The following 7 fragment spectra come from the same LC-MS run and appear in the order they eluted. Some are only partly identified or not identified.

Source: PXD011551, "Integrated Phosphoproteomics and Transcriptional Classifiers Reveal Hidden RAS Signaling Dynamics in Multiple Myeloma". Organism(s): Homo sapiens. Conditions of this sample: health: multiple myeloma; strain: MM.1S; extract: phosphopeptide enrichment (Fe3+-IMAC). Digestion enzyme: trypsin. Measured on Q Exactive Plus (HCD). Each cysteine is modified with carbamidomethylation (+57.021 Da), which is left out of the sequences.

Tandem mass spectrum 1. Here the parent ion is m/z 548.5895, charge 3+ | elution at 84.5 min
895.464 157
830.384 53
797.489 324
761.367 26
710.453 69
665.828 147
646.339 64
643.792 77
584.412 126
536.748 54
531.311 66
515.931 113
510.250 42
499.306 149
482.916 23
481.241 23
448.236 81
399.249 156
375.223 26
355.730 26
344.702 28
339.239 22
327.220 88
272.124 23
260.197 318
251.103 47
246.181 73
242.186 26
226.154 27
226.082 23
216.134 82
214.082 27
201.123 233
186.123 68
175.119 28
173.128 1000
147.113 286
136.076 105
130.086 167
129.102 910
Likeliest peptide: SKGKDSLS[Phospho]DDGVDLK (confidence 65%); SKGKDS[Phospho]LSDDGVDLK (confidence 30%)
Fragment matches (first sequence): 147.113 is y1, 260.197 is y2, 375.223 is y3, 531.311 is y5, 646.339 is y6, 761.367 is y7, 216.134 is b2, 129.102 is y1-H2O, 130.086 is y1-NH3, 242.186 is y2-H2O, 830.384 is y8-H3PO4, 665.828 is y13-H3PO4^2, 536.748 is b11-H3PO4^2, 643.792 is b13-H3PO4^2, 515.931 is precursor-H3PO4^3, 272.124 is internal-DGV

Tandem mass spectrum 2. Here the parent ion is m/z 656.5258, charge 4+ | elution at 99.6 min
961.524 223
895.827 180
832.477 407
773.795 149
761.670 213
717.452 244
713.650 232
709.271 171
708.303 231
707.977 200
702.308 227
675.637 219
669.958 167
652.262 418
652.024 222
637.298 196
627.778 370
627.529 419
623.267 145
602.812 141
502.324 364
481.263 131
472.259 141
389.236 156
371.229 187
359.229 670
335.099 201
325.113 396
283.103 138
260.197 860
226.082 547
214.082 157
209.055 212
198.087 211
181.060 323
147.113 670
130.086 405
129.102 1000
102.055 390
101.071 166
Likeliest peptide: QNGS[Phospho]NDSDRYSDNEEDSKIELK (confidence 35%); QNGSNDS[Phospho]DRYSDNEEDSKIELK (confidence 30%); QNGSNDSDRYS[Phospho]DNEEDSKIELK (confidence 20%); another sequence or form (confidence 15%)
Fragment matches (first sequence): 147.113 is y1, 260.197 is y2, 389.236 is y3, 502.324 is y4, 717.452 is y6, 359.229 is y6^2, 832.477 is y7, 961.524 is y8, 481.263 is y8^2, 602.812 is y10^2, 129.102 is y1-H2O, 130.086 is y1-NH3, 371.229 is y3-H2O, 472.259 is y8-H2O^2, 226.082 is b2-NH3, 283.103 is b3-NH3, 101.071 is a1, 652.024 is precursor-H2O^4, 652.262 is precursor-NH3^4, 102.055 is imm(E)

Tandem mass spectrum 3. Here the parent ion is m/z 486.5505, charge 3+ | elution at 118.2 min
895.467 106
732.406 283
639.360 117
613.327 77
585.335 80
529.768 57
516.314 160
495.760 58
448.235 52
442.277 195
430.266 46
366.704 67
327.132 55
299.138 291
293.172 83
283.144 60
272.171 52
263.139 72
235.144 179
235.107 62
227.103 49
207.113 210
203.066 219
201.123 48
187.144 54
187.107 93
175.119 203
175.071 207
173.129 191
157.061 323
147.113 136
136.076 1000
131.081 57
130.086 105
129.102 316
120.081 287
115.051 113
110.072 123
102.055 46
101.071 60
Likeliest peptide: SDVYYFS[Phospho]PSGKK (confidence 99%)
Fragment matches: 147.113 is y1, 516.314 is y5, 203.066 is b2, 129.102 is y1-H2O, 130.086 is y1-NH3, 585.335 is y6-H3PO4, 293.172 is y6-H3PO4^2, 732.406 is y7-H3PO4, 366.704 is y7-H3PO4^2, 895.467 is y8-H3PO4, 448.235 is y8-H3PO4^2, 529.768 is y9-H3PO4^2, 175.071 is a2, 235.144 is internal-VY-CO, 263.139 is internal-VY, 299.138 is internal-YY-CO, 327.132 is internal-YY, 120.081 is imm(F), 136.076 is imm(Y)

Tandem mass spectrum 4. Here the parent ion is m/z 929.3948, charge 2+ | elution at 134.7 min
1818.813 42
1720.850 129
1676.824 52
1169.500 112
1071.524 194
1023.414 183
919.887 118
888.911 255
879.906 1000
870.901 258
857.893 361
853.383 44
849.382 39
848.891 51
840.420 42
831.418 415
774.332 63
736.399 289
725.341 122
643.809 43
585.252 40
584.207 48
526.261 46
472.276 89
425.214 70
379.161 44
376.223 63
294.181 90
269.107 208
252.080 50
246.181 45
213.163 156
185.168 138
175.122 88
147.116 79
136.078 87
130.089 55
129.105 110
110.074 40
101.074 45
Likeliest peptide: VIYSQPS[Phospho]ARS[Phospho]EGEFK (confidence 85%); another sequence or form (confidence 15%)
Fragment matches: 294.181 is y2, 213.163 is b2, 376.223 is b3, 1169.500 is y10-H3PO4, 585.252 is y10-H3PO4^2, 774.332 is y13-H3PO4^2, 185.168 is a2, 136.078 is imm(Y)

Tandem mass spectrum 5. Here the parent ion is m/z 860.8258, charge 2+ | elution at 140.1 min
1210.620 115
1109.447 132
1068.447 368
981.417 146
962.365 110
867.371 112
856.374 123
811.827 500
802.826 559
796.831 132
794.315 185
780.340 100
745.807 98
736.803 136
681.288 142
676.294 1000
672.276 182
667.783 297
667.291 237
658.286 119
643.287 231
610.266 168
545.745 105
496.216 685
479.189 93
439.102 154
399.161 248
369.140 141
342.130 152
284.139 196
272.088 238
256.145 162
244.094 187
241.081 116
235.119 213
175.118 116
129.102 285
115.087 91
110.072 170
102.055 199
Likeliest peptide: SS[Phospho]DPWSNSHFPHEN (confidence 60%); S[Phospho]SDPWSNSHFPHEN (confidence 40%)
Fragment matches (first sequence): 399.161 is y3, 496.216 is y4, 643.287 is y5, 780.340 is y6, 867.371 is y7, 981.417 is y8, 1068.447 is y9, 676.294 is y11^2, 244.094 is y2-H2O, 479.189 is y4-NH3, 667.291 is y11-H2O^2, 667.783 is y11-NH3^2, 272.088 is b3-H3PO4, 369.140 is b4-H3PO4, 681.288 is b12-H3PO4^2, 745.807 is b13-H3PO4^2, 811.827 is precursor-H3PO4^2, 235.119 is internal-PH, 256.145 is internal-PW-CO, 284.139 is internal-PW, 102.055 is imm(E), 110.072 is imm(H)

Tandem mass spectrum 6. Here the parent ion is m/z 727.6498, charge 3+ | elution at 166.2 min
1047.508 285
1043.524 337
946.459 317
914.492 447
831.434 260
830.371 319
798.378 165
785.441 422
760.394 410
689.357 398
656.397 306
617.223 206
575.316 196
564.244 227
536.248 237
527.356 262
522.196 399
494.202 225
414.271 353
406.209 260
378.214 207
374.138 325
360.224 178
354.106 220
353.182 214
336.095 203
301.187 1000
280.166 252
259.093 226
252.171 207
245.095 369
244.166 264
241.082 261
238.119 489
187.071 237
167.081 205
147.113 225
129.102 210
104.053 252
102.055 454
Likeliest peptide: VSS[Phospho]PAPM[Oxidation]EGGEEEEELLGPK (confidence 90%); VS[Phospho]SPAPM[Oxidation]EGGEEEEELLGPK (confidence 10%)
Fragment matches (first sequence): 147.113 is y1, 244.166 is y2, 301.187 is y3, 414.271 is y4, 527.356 is y5, 656.397 is y6, 785.441 is y7, 1043.524 is y9, 830.371 is y15^2, 354.106 is b3, 522.196 is b5, 129.102 is y1-H2O, 798.378 is y15-CH4SO^2, 336.095 is b3-H2O, 353.182 is b4-H3PO4, 494.202 is a5, 187.071 is internal-EG, 241.082 is internal-EE-H2O, 245.095 is internal-PM[Oxidation], 259.093 is internal-EE, 374.138 is internal-PM[Oxidation]E, 617.223 is internal-PM[Oxidation]EGGE, 102.055 is imm(E), 104.053 is imm(M)

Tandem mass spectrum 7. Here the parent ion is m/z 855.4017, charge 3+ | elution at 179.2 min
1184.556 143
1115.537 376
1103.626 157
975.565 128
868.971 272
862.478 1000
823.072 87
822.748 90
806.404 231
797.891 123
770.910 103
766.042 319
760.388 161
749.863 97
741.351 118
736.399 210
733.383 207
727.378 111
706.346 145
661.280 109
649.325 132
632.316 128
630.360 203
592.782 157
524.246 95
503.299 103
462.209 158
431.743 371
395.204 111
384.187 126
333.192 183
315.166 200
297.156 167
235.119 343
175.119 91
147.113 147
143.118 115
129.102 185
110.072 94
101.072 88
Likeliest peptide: GIPHSAS[Phospho]PVS[Phospho]PDGVQIPLKEYGR (confidence 65%); GIPHS[Phospho]ASPVS[Phospho]PDGVQIPLKEYGR (confidence 25%)
Fragment matches (first sequence): 175.119 is y1, 395.204 is y3, 524.246 is y4, 862.478 is y7, 431.743 is y7^2, 975.565 is y8, 1103.626 is y9, 630.360 is y11^2, 736.399 is y13^2, 770.910 is y14-H3PO4^2, 868.971 is y16-H3PO4^2, 632.316 is b7-H3PO4, 143.118 is a2, 822.748 is precursor-H3PO4^3, 235.119 is internal-PH, 101.072 is imm(Q), 110.072 is imm(H)